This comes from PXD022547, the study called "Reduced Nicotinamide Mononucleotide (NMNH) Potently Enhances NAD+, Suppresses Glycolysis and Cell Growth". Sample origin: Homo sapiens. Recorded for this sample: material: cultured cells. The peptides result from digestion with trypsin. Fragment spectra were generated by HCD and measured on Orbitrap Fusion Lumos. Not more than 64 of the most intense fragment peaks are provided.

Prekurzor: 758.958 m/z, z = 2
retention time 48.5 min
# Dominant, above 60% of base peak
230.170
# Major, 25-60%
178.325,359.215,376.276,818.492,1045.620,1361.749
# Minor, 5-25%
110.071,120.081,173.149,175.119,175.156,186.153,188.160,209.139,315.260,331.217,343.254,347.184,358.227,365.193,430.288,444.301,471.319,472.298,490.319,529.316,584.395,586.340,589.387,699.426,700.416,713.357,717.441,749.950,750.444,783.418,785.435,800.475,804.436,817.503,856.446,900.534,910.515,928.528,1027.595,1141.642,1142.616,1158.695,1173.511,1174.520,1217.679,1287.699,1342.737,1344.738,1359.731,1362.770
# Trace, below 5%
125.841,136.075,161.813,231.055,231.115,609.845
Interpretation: [TMT6plex]-EIGGLTQVNK[TMT6plex]
Confidence in the match: very high, 99%
Monoisotopic mass: 1515.9026 Da
Explained intensity: 57%
Backbone bonds with an ion: 9 of 9
Taxon: Homo sapiens
Measured neutral mass: 1515.901 Da
Annotated peaks:
| m/z | ion |
|---|---|
| 376.276 | y1 |
| 490.319 | y2 |
| 589.387 | y3 |
| 717.441 | y4 |
| 818.492 | y5 |
| 1045.620 | y8 |
| 1158.695 | y9 |
| 359.215 | b1 |
| 472.298 | b2 |
| 529.316 | b3 |
| 586.340 | b4 |
| 699.426 | b5 |
| 800.475 | b6 |
| 928.528 | b7 |
| 1027.595 | b8 |
| 1141.642 | b9 |
| 700.416 | y4-NH3 |
| 910.515 | b7-H2O |
| 331.217 | a1 |
| 444.301 | a2 |
| 900.534 | a7 |
| 749.950 | precursor-H2O++ |
| 750.444 | precursor-NH3++ |
| 230.170 | intact tag |